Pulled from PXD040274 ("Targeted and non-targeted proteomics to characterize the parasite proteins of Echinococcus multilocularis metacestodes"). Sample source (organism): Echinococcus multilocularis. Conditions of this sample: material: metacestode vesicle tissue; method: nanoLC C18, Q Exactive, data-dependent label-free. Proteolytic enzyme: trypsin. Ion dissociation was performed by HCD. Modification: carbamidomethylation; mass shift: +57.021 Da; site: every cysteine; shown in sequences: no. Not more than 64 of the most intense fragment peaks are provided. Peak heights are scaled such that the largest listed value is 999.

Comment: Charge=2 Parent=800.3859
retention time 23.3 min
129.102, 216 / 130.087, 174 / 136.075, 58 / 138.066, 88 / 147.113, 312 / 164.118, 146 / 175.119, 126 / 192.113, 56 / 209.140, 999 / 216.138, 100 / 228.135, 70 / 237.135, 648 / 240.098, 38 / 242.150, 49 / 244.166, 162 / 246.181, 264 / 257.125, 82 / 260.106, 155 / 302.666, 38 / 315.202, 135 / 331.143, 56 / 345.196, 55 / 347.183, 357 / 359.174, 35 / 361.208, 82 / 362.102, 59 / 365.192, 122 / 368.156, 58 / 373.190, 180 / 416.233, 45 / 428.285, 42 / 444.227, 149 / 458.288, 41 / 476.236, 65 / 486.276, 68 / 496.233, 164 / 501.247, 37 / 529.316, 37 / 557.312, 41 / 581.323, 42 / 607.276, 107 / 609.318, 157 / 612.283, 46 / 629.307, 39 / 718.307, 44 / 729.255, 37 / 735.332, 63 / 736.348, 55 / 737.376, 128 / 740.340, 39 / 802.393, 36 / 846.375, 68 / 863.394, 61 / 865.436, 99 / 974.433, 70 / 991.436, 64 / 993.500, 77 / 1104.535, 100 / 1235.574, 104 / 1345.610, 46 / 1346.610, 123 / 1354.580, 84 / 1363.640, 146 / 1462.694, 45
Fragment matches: 147.113 y1; 246.181 y2; 361.208 y3; 476.236 y4; 607.276 y5; 735.332 y6; 863.394 y7; 1104.535 y9; 1235.574 y10; 1363.640 y11; 1462.694 y12; 237.135 b2; 365.192 b3; 496.233 b4; 609.318 b5; 737.376 b6; 865.436 b7; 993.500 b8; 1354.580 b11; 129.102 y1-H2O; 130.087 y1-NH3; 718.307 y6-NH3; 974.433 y8-NH3; 1346.610 y11-NH3; 347.183 b3-H2O; 209.140 a2; 581.323 a5; 228.135 internal-VQ; 242.150 internal-LQ; 257.125 internal-QQ; 260.106 internal-QM; 359.174 internal-VQM; 362.102 internal-MDD; 373.190 internal-QML; 501.247 internal-QMLQ
Peptide call: HVQMLQQQMDDVK
Posterior probability: 99%
Other possibilities: none
Monoisotopic mass: 1598.7545 Da | Intensity explained: 74% | Observed mass: 1598.757 Da | Stretches of unproven order: none